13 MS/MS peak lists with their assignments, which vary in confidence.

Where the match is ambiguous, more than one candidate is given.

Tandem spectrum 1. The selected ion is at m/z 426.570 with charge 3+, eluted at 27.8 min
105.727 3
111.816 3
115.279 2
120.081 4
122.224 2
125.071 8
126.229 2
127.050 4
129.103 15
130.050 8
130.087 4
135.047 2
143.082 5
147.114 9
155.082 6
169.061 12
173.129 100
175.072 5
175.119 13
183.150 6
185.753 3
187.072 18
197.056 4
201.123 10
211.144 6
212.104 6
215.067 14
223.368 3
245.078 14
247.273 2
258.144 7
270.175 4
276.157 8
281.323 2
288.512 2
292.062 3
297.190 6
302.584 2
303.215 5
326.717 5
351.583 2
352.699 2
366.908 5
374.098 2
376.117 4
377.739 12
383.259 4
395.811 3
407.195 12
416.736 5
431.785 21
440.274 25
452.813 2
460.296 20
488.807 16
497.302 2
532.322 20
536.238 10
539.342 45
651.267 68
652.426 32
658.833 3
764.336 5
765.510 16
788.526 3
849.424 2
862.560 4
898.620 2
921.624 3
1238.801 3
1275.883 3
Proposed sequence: [+42.0106]-GDSGGPLIVHKR 0.99
Annotation:
y4	539.34
y5	652.43
y3	440.27
y7++	431.79
y8++	460.30
y10++	532.32
a2	187.07
y6	765.51
y9++	488.81
b2	215.07
y1	175.12
internal GGP	212.10
y2	303.22
y5++	326.72
b2-H2O	197.06
y6++	383.26
y4++	270.18
y7	862.56

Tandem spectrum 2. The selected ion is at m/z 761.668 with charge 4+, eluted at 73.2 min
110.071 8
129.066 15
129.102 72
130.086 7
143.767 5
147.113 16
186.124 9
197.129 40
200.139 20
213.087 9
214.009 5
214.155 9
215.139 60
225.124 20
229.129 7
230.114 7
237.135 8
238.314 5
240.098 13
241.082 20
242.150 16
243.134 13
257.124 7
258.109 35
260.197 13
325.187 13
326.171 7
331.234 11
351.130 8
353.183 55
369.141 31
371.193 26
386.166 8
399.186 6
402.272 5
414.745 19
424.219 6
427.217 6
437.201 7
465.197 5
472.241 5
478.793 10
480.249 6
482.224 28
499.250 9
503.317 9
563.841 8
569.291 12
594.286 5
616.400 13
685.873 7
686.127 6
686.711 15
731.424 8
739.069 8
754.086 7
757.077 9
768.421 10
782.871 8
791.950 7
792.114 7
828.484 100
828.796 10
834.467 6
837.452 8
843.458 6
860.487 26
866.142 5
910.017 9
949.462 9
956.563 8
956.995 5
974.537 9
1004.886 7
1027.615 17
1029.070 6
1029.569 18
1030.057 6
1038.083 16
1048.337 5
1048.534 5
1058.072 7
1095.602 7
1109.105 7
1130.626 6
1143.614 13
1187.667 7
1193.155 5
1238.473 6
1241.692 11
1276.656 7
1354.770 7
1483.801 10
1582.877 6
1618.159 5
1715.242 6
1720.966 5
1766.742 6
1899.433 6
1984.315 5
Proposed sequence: ELQEQ[+0.9840]LARQQVHVELDVAKPDLTAALK 0.45 or ELQEQLARQQ[+0.9840]VHVELDVAKPDLTAALK 0.30 or ELQEQLARQ[+0.9840]QVHVELDVAKPDLTAALK 0.15 or ELQEQLARQQVHVELDVAKPDLTAALK via the M+1 peak 0.10
Annotation (best match):
y8	828.48
y1-H2O	129.10
a2	215.14
b3-H2O	353.18
internal QE	258.11
b4-H2O	482.22
b3	371.19
y16++	860.49
b2-H2O	225.12
internal AK	200.14
y8++	414.75
y19-NH3++	1029.57
y10	1027.62
y1	147.11
internal LQ	242.15
y19++	1038.08
y6	616.40
internal QE-H2O	240.10
b2	243.13
y2	260.20
internal PDLTAA	569.29
y3	331.23
y12	1241.69
y9++	478.79
y5	503.32
internal PD	213.09
internal LQ-CO	214.16
y17++	910.02
y9	956.56
imm. H	110.07
internal VH	237.14
y7	731.42
y11++	563.84
internal QQ-CO	229.13
y1-NH3	130.09
internal QQ	257.12
internal QE-CO	230.11
y15++	791.95
internal PDL	326.17
y13	1354.77
internal PDLT	427.22
y19-H2O++	1029.07
y15	1582.88
y4	402.27

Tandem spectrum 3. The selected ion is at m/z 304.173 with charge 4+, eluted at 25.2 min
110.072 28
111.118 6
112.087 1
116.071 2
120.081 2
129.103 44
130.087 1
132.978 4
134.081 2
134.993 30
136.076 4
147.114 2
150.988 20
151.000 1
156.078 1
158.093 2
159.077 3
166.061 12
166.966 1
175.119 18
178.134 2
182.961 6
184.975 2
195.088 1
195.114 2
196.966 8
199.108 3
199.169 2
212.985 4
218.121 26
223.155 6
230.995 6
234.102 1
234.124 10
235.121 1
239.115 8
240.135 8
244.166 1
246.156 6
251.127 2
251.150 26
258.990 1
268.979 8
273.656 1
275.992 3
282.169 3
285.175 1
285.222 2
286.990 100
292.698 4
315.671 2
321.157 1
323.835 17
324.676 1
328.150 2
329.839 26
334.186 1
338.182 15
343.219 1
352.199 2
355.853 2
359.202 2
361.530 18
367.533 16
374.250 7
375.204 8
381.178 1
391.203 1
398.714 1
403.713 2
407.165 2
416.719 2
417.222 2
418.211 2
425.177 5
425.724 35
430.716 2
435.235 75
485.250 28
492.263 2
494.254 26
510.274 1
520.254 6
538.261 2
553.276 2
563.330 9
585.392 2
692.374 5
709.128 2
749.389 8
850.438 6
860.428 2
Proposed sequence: IIHTGEKPYR 0.50 or ILHTGEKPYR 0.50
Annotation (best match):
y3	435.24
y7++	425.72
y8-H2O++	485.25
imm. H	110.07
y3++	218.12
y8+++	329.84
y8++	494.25
internal IH	251.15
y1	175.12
y9+++	367.53
y2	338.18
y4	563.33
y6++	375.20
internal HT	239.12
y6	749.39
internal IH-CO	223.16
y7	850.44
internal HTGE	425.18
y5	692.37
imm. Y	136.08
y4++	282.17
internal TG	159.08
y3-H2O	417.22
internal IHT	352.20
y7-H2O++	416.72
y1-NH3	158.09
y3-NH3	418.21
y2-NH3	321.16
internal IHT-H2O	334.19
y4-NH3++	273.66
imm. R-NH3	112.09

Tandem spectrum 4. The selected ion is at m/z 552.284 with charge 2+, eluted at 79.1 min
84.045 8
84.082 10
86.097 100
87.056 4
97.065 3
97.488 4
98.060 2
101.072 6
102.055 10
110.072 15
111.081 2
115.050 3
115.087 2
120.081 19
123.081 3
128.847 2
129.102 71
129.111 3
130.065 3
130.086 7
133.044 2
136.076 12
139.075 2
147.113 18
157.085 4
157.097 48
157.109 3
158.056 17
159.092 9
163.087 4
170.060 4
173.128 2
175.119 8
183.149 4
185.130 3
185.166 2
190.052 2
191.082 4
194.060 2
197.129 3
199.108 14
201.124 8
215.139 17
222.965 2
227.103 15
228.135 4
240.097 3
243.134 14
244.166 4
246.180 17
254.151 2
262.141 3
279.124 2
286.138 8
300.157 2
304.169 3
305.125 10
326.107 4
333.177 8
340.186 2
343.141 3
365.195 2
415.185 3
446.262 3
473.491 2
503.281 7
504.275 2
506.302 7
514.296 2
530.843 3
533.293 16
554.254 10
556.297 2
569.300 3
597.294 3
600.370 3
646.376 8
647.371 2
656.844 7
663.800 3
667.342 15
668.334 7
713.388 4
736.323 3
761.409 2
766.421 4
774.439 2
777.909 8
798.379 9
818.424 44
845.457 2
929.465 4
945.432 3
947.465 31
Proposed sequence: [+43.0058]-LEGDLSLADK 0.99
Annotation:
imm. L/I	86.10
a1	129.10
b1	157.10
y8	818.42
y9	947.47
y1	147.11
y5	533.29
imm. K-NH3	84.08
imm. E	102.06
internal LS	201.12
y6	646.38
b2	286.14
imm. E-H2O	84.05
y3	333.18
y1-NH3	130.09
y9-H2O	929.47
internal EGDL	415.19
y2	262.14
y4	446.26
internal LA	185.13
y7	761.41
internal LAD	300.16
internal LS-CO	173.13

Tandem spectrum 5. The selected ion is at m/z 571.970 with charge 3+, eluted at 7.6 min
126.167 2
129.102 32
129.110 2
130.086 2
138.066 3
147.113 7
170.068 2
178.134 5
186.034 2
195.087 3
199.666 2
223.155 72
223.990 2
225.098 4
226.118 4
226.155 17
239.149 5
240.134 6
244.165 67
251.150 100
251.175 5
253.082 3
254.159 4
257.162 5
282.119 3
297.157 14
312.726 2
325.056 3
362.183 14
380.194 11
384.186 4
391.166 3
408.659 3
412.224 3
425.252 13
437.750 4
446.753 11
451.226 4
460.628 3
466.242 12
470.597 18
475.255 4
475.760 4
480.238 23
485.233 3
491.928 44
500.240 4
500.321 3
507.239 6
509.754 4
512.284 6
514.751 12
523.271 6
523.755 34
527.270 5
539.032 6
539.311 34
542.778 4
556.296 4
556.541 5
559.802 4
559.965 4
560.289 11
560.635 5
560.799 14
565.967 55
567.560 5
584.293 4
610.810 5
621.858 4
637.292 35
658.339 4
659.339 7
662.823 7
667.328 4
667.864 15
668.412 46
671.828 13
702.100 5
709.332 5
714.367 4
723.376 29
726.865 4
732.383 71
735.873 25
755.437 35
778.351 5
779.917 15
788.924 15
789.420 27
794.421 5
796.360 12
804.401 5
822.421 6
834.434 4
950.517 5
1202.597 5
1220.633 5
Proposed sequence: HLEAADKGHSPAQKPK 0.99
Annotation:
b2	251.15
a2	223.16
y14++	732.38
y2	244.17
prec-H2O+++	565.97
y6	668.41
y7	755.44
b6	637.29
y10++	539.31
b10++	523.76
y1-H2O	129.10
y14-H2O++	723.38
y15++ 13C	789.42
b14++	735.87
b9++	480.24
y2-H2O	226.16
y15-H2O++	779.92
y15++	788.92
y13++	667.86
b3-H2O	362.18
internal PAQ	297.16
internal PAQK	425.25
b13++	671.83
b10-H2O++	514.75
b3	380.19
y8++	446.75
b13-H2O++	662.82
y1	147.11
b8-H2O	804.40
internal QK	257.16
y8-H2O++	437.75
internal HS	225.10
internal SPAQ	384.19
b14-H2O++	726.87
b4	451.23
b4++	226.12
internal GH	195.09
internal GHS	282.12
y4	500.32
y1-NH3	130.09

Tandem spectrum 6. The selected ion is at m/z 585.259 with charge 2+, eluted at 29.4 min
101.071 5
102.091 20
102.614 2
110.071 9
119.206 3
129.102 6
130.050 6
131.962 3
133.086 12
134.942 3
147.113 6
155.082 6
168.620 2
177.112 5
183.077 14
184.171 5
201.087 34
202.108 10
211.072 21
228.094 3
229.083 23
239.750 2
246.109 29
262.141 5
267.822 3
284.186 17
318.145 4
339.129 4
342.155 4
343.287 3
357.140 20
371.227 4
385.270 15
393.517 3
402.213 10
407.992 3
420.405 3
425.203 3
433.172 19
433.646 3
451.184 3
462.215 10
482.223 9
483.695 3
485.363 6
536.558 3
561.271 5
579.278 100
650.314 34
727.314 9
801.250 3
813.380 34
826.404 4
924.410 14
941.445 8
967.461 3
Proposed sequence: [+42.0106]-DAQYAPGYDK 0.99
Annotation:
y5	579.28
y7	813.38
y6	650.31
a2	201.09
b2	229.08
b2-H2O	211.07
b3	357.14
internal PGYD	433.17
y8-NH3	924.41
y8-H2O++	462.22
y4	482.22
b7-H2O	727.31
y8	941.45
y1	147.11
a1	130.05
y1-H2O	129.10
internal PG	155.08
imm. Q	101.07
y2	262.14
y5-H2O	561.27
b3-H2O	339.13
internal PGY	318.15
y3	425.20

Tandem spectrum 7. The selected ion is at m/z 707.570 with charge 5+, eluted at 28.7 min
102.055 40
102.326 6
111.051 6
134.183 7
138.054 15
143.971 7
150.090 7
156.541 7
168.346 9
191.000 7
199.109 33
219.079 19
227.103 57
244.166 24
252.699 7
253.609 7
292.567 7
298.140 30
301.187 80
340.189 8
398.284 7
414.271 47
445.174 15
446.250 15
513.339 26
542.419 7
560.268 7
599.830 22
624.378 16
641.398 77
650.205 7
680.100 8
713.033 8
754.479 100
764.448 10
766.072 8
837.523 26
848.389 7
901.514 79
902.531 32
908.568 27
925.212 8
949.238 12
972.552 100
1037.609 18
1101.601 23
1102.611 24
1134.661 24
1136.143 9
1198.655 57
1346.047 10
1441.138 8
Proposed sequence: GIRDNERSGRARVHVSEEGTEPEAM[+15.9949]LQVLGPK 0.90
Annotation:
y7	754.48
y9	972.55
y3	301.19
y8	901.51
y6	641.40
internal EP	227.10
y11	1198.66
y4	414.27
imm. E	102.06
internal EP-CO	199.11
internal PEA	298.14
y5	513.34
y8-CH4SO	837.52
y10 13C	1102.61
y2	244.17
y10	1101.60
y11++	599.83
internal AM[+15.9949]	219.08
y6-NH3	624.38
internal PEAM[+15.9949]	445.17

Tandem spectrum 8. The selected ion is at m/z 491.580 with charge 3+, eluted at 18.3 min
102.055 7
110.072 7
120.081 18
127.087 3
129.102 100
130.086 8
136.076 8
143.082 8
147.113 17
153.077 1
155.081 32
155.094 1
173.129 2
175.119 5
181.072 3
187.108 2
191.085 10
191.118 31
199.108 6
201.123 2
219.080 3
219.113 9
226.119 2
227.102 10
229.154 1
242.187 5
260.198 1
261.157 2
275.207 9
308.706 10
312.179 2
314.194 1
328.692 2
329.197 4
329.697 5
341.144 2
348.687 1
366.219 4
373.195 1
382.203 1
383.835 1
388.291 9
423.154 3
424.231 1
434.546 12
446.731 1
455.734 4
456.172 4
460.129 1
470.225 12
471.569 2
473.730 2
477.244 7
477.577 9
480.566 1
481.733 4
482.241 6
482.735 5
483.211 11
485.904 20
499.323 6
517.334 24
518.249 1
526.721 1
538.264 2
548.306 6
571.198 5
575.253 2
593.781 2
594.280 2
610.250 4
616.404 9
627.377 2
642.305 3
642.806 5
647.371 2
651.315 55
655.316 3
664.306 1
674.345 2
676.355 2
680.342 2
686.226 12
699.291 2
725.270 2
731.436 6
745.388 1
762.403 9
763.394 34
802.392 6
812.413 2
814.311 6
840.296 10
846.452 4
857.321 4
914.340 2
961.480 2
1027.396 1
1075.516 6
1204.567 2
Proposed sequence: [+43.0058]-KPENDDDVEIKK 0.99
Annotation:
y1-H2O	129.10
y11++	651.32
y4	517.33
prec-NH3+++	485.90
y1	147.11
y11+++	434.55
internal PENDDD	686.23
b7-NH3	840.30
y5++	308.71
y3	388.29
y2	275.21
y5	616.40
y1-NH3	130.09
imm. E	102.06
y6	731.44
y9	1075.52
y4-H2O	499.32
y11-NH3++	642.81
internal PENDD	571.20
internal PEND	456.17
y6++	366.22
b7	857.32
b5-NH3	610.25
y7	846.45
y11-H2O++	642.31
y9++	538.26
b6-NH3	725.27
y10-NH3++	594.28
y10	1204.57
y8	961.48
y10-H2O++	593.78
internal PEN	341.14
internal NDDD	460.13

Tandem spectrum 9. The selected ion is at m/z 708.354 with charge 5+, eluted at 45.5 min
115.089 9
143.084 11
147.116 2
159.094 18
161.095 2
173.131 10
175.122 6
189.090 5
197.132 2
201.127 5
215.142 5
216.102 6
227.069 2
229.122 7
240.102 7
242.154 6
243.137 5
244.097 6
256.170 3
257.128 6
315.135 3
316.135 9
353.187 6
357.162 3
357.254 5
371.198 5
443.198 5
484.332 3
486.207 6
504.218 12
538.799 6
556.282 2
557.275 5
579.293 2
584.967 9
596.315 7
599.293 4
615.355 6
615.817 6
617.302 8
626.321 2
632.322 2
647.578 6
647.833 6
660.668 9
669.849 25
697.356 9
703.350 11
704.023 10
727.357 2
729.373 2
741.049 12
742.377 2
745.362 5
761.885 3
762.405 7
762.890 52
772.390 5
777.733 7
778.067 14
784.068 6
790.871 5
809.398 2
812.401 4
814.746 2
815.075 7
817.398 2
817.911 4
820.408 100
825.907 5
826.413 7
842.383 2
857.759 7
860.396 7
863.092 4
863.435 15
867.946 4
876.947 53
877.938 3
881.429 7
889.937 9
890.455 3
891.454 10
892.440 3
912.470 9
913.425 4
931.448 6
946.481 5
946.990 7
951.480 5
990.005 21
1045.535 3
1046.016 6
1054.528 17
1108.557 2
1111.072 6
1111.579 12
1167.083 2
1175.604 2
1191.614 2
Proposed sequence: LKGEATVSFDDPPSAKAAIDWFDGKEFSGNPIK 0.90
Annotation:
y14++	820.41
y15++	876.95
y13++	762.89
y12++	669.85
imm. W	159.09
y8	891.45
y15+++	584.97
y16++	912.47
y11++	596.32
y10++	538.80
internal PPSA	353.19
y6	615.36
internal AAID	371.20
y3	357.25
y15-H2O++	867.95
internal AAI	256.17
y1	147.12
y11	1191.61
y17+++	632.32

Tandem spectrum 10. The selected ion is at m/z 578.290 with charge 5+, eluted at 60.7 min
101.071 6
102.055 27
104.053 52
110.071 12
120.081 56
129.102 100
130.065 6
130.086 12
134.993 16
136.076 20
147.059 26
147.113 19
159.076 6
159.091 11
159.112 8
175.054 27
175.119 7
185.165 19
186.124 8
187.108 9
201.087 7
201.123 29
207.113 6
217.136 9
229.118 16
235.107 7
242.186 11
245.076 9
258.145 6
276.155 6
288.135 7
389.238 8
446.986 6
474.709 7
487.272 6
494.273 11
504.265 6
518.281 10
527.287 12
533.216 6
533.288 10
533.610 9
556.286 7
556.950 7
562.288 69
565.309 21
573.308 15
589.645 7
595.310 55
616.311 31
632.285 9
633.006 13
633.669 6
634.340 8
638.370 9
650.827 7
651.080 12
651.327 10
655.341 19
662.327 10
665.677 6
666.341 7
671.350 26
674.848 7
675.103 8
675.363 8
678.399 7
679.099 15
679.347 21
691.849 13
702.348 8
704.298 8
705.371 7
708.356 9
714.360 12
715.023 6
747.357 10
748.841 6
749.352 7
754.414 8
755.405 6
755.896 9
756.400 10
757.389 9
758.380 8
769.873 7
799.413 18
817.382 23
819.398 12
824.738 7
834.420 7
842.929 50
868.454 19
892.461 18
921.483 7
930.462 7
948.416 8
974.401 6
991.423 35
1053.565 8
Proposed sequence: [+43.0058]-MLKAEMEDLVSSKDDVGKNVHELEK 0.99
Annotation:
y1-H2O	129.10
y15+++	562.29
y16+++	595.31
imm. M	104.05
y15++	842.93
b8	991.42
b5	616.31
internal DL-CO	201.12
b1	175.05
imm. E	102.06
a1	147.06
y18+++	671.35
y1	147.11
y7	868.45
y5	655.34
y14++	799.41
y16++	892.46
internal DL	229.12
y12++	691.85
y17+++	633.01
y19+++	714.36
y1-NH3	130.09
imm. H	110.07
y9++	527.29
internal LK	242.19
y13++ 13C	756.40
b6	747.36
y4	518.28
internal ED	245.08
y13++	755.90
internal VS	187.11
y11++	634.34
internal GK	186.12
y9	1053.57
internal VS-CO	159.11
y3	389.24
y6	754.41
y15-NH3++	834.42
internal AE	201.09
y22+++	824.74
b2	288.14
b8-NH3	974.40
y2	276.16
y13+++	504.27
y2-H2O	258.15
b4	487.27

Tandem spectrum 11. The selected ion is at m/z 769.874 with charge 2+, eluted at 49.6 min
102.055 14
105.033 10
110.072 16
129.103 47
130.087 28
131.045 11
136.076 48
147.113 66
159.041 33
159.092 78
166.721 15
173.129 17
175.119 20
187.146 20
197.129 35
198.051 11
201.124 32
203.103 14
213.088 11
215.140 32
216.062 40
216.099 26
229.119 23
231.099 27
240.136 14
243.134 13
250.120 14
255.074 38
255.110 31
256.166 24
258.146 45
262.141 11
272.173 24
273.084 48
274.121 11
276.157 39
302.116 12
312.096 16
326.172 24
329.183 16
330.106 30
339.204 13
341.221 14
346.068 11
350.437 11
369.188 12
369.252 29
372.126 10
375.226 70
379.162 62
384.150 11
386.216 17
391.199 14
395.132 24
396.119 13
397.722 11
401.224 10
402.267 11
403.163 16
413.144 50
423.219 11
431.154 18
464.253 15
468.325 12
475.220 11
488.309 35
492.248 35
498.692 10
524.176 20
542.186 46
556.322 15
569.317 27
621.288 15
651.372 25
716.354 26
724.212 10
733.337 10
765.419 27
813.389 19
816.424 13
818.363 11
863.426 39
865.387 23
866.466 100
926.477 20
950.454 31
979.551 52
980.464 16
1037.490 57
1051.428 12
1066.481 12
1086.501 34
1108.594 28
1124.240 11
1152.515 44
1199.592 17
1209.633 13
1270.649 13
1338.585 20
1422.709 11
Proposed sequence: [+43.0058]-DGGGTEITNYIVEK 0.99
Annotation:
y7	866.47
y3	375.23
y1	147.11
internal TNY	379.16
y8	979.55
b5-H2O	413.14
imm. Y	136.08
b3	273.08
y1-H2O	129.10
b6-H2O	542.19
y2-H2O	258.15
b2	216.06
y2	276.16
b3-H2O	255.07
y4	488.31
internal ITNY	492.25
b1	159.04
b4	330.11
y1-NH3	130.09
y9	1108.59
y6	765.42
internal GGT	216.10
y5	651.37
b5	431.15
b4-H2O	312.10
internal ITN	329.18
internal NYI	391.20
imm. E	102.06
y10	1209.63
b10	1051.43
a1	131.05
b2-H2O	198.05

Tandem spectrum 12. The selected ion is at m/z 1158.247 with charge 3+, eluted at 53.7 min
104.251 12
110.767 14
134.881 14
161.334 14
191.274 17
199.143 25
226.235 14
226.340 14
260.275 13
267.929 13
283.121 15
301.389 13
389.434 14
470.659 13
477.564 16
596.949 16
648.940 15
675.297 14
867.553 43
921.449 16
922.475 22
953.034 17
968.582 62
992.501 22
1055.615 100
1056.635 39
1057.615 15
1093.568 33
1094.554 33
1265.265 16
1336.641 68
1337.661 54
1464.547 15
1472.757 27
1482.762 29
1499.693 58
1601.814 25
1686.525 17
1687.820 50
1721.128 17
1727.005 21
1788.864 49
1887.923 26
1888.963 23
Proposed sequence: VVVSNRLVTSPC[+57.0215]C[+57.0215]IVTSTYGWTANMERIMK 0.90
Annotation:
b10	1055.62
y11	1336.64
b9	968.58
y12	1499.69
y14	1687.82
y15	1788.86
b8	867.55
y9	1093.57
b13	1472.76
y16	1887.92
b2	199.14
y8	992.50
y7	921.45

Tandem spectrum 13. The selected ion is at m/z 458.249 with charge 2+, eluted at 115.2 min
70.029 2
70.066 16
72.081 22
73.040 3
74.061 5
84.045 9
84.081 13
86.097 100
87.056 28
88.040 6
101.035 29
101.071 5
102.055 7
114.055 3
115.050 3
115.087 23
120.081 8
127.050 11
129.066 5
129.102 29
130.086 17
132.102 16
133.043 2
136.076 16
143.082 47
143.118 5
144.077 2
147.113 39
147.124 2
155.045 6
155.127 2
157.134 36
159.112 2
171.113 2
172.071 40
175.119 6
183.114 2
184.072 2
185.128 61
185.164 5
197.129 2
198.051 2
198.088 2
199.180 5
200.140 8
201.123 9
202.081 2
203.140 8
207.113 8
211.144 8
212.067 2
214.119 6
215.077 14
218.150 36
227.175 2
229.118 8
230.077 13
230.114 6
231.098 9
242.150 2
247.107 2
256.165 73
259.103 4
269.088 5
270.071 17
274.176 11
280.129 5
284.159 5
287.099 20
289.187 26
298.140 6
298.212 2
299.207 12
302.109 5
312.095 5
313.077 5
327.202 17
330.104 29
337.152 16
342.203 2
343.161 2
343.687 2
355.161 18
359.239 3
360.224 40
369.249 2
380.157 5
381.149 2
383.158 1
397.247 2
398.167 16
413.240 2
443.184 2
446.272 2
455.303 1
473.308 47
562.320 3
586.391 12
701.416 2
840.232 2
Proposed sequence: [+43.0058]-GNDIIAAAK 0.99
Annotation:
imm. L/I	86.10
internal IAA	256.17
y5	473.31
y4	360.22
y1	147.11
y2	218.15
b1	101.04
y1-H2O	129.10
b3	330.10
imm. N	87.06
y3	289.19
internal IAAA	327.20
y1-NH3	130.09
b2	215.08
imm. K-NH3	84.08
y6	586.39
y2-NH3	201.12
y2-H2O	200.14
internal AAA	214.12
imm. D	88.04
b3-NH3	313.08
a3	302.11
b3-H2O	312.10
a1	73.04
y7	701.42
internal DIIA	413.24
internal IIAA	369.25
internal NDI	343.16
b2-NH3	198.05
b4	443.18
internal IIA	298.21
internal DII	342.20

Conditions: Sample from Homo sapiens. Peptides were generated by digestion with trypsin. The spectra were recorded with HCD fragmentation.